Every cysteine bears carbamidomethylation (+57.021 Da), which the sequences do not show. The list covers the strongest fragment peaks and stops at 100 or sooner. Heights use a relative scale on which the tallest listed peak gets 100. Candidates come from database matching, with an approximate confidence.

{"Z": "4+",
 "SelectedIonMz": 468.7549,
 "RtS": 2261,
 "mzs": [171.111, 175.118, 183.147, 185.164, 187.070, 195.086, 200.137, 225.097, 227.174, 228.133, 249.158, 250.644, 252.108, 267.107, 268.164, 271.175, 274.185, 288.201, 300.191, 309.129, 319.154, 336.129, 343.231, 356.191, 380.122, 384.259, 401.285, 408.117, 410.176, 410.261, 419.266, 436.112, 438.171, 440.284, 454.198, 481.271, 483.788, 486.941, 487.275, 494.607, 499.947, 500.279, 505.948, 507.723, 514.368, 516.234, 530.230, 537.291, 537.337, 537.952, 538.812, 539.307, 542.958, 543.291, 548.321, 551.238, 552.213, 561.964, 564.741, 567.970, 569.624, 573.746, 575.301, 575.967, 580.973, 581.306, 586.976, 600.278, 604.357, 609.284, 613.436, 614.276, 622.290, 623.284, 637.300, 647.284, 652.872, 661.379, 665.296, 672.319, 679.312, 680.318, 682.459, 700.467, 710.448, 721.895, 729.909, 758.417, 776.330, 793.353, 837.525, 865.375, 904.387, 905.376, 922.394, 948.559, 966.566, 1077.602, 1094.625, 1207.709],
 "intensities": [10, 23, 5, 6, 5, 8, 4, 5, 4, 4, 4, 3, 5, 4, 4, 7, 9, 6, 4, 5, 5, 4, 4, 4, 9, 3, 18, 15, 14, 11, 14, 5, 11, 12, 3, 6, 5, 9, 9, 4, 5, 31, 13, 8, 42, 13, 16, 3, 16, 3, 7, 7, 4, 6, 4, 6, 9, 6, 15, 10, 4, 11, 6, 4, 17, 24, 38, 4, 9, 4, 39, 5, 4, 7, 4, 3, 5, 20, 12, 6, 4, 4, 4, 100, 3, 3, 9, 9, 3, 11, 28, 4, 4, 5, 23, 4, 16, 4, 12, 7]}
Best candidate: IGGEGHNLQEHSVILIR - 99%
Mods: none
Chemical formula: C81H134N26O25
Explained intensity: 58%
Cleavages seen: 16 of 16
Annotation: y1 175.118; y2 288.201; y3 401.285; y4 514.368; y5 613.436; y6 700.467; y7 837.525; y7++ 419.266; y8 966.566; y8++ 483.788; y9 1094.625; y10 1207.709; y10++ 604.357; y11++ 661.379; y12++ 729.909; y12+++ 486.941; y13++ 758.417; y13+++ 505.948; y15+++ 567.970; y16+++ 586.976; b2 171.111; b3 228.133; b7 665.296; y2-NH3 271.175; y3-NH3 384.259; y6-H2O 682.459; y7-H2O++ 410.261; y8-H2O 948.559; y9-NH3 1077.602; y9-H2O++ 538.812; y9-NH3++ 539.307; b7-H2O 647.284; a3 200.137; a7 637.300; internal GE 187.070; internal GH 195.086; internal HS 225.097; internal IL 227.174; internal HN 252.108; internal EH 267.107; internal SVI 300.191; internal GHN 309.129; internal NLQ 356.191; internal EGHN 438.171; y12+++ 13C 487.275

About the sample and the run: Proteins were subjected to digestion with trypsin. Fragmentation by HCD; spectra measured on Orbitrap Fusion Lumos.